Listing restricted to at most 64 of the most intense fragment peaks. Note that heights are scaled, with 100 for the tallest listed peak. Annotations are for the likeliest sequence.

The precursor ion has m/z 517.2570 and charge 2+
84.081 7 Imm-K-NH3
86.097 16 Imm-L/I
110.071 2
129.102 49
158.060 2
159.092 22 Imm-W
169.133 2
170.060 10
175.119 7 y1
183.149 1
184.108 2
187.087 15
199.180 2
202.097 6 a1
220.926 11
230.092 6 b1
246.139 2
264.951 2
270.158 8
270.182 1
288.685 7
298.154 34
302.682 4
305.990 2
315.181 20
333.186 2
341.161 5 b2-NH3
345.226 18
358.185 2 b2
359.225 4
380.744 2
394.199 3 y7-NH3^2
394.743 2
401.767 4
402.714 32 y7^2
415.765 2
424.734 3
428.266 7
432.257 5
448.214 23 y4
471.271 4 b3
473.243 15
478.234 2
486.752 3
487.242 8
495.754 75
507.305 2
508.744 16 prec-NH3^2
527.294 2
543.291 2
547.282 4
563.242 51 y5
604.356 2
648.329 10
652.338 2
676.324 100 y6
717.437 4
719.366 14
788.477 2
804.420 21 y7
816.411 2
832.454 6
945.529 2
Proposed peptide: (carb)-WKIDGSER (85%)
Modifications: carbamylation on the N-terminus
Elemental formula: C44H68N14O15
Calculated mass: 1032.4989 Da
Intensity explained: 46%
Observed mass: 1032.499 Da

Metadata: Taxon: Homo sapiens. The sample was digested using trypsin. Instrument and fragmentation method: Q Exactive, HCD.